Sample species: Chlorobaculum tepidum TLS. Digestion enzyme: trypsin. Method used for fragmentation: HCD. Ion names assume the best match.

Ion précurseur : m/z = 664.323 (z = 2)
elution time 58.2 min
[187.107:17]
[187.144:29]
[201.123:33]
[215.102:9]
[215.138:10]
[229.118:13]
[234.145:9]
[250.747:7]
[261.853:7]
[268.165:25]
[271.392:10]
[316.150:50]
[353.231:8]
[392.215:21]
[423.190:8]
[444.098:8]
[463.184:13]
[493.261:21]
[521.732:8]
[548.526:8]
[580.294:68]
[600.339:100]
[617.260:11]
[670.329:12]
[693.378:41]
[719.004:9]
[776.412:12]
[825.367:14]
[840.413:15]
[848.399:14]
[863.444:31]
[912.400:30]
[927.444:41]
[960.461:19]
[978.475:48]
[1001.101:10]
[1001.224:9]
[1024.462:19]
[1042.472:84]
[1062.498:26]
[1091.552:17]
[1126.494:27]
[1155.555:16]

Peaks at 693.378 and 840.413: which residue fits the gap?
gap=147.035; residue=methionine (M) with oxidation; residue mass=147.035

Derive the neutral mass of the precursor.
It is 1326.631 Da, since (m/z − 1.00728) × 2 gives that value.

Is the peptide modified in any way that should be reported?
Yes: oxidation on M6.

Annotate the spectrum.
{"y2 +SK": 234.15, "y4 +GT": 392.22, "y5 +T": 493.26, "y6 +S": 580.29, "y7 +I": 693.38, "y8 +M[Oxidation]": 840.41, "y9 +S": 927.44, "y10 +D": 1042.47, "y11 +I": 1155.56, "y8-CH4SO": 776.41, "y9-CH4SO": 863.44, "y10-CH4SO": 978.48, "y10-H2O": 1024.46, "y11-CH4SO": 1091.55, "b3-H2O": 268.17, "b6-H2O": 617.26, "internal-IDSM[Oxidation]": 463.18}

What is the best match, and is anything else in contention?
ATIDSM[Oxidation]ISTGTSK
Estimated confidence: 0.99
Apparently also in the isolation window: TVDVSSVDTM[Oxidation]KE (2+, m/z 663.81): b2 201.12, b3 316.15, y3 423.19, y7 825.37, y8 912.40, y10 1126.49